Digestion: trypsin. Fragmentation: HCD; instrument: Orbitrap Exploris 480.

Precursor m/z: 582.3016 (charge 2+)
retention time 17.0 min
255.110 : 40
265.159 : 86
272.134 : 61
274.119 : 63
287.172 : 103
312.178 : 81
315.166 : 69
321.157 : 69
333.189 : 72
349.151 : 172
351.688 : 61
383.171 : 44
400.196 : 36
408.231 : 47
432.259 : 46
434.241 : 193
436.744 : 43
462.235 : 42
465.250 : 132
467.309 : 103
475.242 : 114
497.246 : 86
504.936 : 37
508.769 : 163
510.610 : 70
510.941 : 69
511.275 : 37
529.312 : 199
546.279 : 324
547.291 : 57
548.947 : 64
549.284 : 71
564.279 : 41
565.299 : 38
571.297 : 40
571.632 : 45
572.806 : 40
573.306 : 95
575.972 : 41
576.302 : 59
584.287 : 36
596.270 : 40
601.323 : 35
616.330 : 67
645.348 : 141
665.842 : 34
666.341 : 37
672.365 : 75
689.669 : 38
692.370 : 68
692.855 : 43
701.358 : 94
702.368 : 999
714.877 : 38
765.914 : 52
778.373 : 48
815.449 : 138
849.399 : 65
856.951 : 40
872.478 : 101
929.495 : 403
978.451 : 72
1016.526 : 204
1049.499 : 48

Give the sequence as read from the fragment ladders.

The precursor at m/z 582.3016, charge 2+, has a neutral mass of 1162.589 Da.

y ions, from the C-terminus, starting at water plus a proton (19.018):
y2 312.178: +293.160 = a gap consistent with H + R
y3 475.242: +163.064 = Y
y4 546.279: +71.037 = A
y5 645.348: +99.069 = V
y6 702.368: +57.020 = G
y7 815.449: +113.081 = L/I
y8 872.478: +57.029 = G
y9 929.495: +57.017 = G
y10 1016.526: +87.031 = S
Interval from the last y ion to the full peptide (MH+): 147.07 = F

b ladder, starting at 1.007 for a proton, read from the N-terminus:
b(n) 349.151: +348.144 = a gap of unknown composition
b(n) 462.235: +113.084 = L/I

What the steps support is FSGGLGVAY[gap 293.160]; they leave the rest open. I and L are not distinguished.

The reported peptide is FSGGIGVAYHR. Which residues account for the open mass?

HR accounts for the 293.160 gap (calc. 293.160).
Whole peptide: calculated 1162.588 Da, measured 1162.589.

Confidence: 99%
Interpreted peaks: 274.119 (b3-H2O), 312.178 (y2), 315.166 (int. SGGI), 321.157 (a4), 349.151 (b4), 351.688 (y6²⁺), 408.231 (y7²⁺), 434.241 (a5), 436.744 (y8²⁺), 462.235 (b5), 465.250 (y9²⁺), 475.242 (y3), 508.769 (y10²⁺), 546.279 (y4), 645.348 (y5), 702.368 (y6), 815.449 (y7), 872.478 (y8), 929.495 (y9), 1016.526 (y10)
Probably mixed in: QIQEDPWHRADEKYPVGTR [z=4] - 333.189 (y3), 432.259 (y4), 529.312 (y5), 692.370 (y6)